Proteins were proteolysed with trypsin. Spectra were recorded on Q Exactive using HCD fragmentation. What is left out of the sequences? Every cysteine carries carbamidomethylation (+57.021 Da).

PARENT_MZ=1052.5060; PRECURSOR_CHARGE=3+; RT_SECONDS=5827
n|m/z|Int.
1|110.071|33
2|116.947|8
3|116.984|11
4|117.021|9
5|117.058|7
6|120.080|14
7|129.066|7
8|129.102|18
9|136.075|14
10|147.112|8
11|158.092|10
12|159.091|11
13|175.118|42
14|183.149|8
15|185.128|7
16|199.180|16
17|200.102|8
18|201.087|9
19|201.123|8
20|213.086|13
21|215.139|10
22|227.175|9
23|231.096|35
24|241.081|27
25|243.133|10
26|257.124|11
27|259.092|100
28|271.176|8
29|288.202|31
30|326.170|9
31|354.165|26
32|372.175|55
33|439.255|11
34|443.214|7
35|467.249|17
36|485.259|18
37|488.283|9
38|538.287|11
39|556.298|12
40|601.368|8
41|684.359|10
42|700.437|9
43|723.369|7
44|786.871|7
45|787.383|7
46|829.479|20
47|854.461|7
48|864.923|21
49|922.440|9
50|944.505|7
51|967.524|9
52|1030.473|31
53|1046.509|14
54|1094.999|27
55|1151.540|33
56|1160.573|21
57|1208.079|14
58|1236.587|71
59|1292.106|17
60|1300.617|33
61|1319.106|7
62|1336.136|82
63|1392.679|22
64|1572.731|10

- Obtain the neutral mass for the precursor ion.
  By the relation M = (m/z − 1.00728) × 3, M is 3154.496 Da.

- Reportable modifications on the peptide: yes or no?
  No, there is none to report.

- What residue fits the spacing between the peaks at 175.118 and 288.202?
  The residue mass of leucine or isoleucine (L/I) is 113.084, which matches the gap of 113.084.

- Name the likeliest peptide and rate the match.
  EELIAQGLLESEDRPAEDSEDEVLAELR
Assignment confidence: 99%

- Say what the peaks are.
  {"158.092": "y1-NH3", "175.118": "y1", "185.128": "internal IA", "199.180": "internal LI-CO", "200.102": "internal AQ", "201.087": "internal AE", "215.139": "internal EL-CO", "227.175": "internal LI", "231.096": "a2", "241.081": "b2-H2O", "243.133": "internal EL", "257.124": "internal AQG", "259.092": "b2", "271.176": "y2-NH3", "288.202": "y2", "354.165": "b3-H2O", "372.175": "b3", "467.249": "b4-H2O", "485.259": "b4", "488.283": "y4", "538.287": "b5-H2O", "556.298": "b5", "601.368": "y5", "684.359": "b6", "700.437": "y6", "723.369": "b7-H2O", "786.871": "y14^2", "829.479": "y7", "854.461": "b8", "864.923": "y15^2", "922.440": "y16^2", "944.505": "y8", "1030.473": "y18^2", "1046.509": "prec-H2O^3", "1094.999": "y19^2", "1151.540": "y20^2", "1160.573": "y10", "1208.079": "y21^2", "1236.587": "y22^2", "1292.106": "y23-NH3^2", "1300.617": "y23^2", "1336.136": "y24^2", "1392.679": "y25^2", "1572.731": "y14"}